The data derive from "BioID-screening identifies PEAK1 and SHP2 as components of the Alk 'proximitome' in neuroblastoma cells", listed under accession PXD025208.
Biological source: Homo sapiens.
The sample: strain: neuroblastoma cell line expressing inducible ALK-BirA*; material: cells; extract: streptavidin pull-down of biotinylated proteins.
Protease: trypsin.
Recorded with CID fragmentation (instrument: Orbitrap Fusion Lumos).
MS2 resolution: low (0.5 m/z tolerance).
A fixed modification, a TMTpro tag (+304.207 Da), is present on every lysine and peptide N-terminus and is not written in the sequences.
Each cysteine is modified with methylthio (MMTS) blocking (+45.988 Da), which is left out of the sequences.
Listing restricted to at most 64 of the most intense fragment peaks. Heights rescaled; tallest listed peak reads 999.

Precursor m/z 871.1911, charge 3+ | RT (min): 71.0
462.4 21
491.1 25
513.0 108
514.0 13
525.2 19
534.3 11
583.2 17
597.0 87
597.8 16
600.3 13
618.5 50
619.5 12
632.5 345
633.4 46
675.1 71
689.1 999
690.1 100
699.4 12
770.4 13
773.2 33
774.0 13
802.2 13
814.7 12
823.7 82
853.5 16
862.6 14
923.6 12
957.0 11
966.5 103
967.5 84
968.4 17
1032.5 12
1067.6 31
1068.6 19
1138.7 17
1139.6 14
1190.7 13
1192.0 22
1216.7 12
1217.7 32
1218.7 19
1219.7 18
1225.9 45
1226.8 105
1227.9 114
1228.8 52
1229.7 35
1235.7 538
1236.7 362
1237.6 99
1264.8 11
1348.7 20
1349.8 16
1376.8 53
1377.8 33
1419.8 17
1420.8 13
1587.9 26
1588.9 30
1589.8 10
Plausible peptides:
#1 WKTPAAIPATPVAVSQPIR: 99%
Chemical formula: C109[13C]14H201N27[15N]4O30; Monoisotopic mass: 2610.5507 Da; Share of listed intensity explained: 76%; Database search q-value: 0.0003; Measured neutral mass: 2610.551 Da
Labelled peaks: 689.1 b7^2 | 1235.7 y12 | 1236.7 y12 13C | 632.5 b6^2 | 513.0 b3^2 | 966.5 y9 | 597.0 b5^2 | 823.7 b10^2 | 675.1 y13^2 | 1376.8 b7 | 618.5 y12^2 | 1377.8 b7 13C | 773.2 b9^2 | 1217.7 y12-H2O | 1067.6 y10 | 1588.9 y16 13C | 1587.9 y16 | 491.1 b1 | 462.4 b2^2 | 1348.7 y13 | 1068.6 y10 13C | 1218.7 y12-H2O 13C | 1138.7 y11 | 1419.8 y14 | 1349.8 y13 13C | 1139.6 y11 13C | 1420.8 y14 13C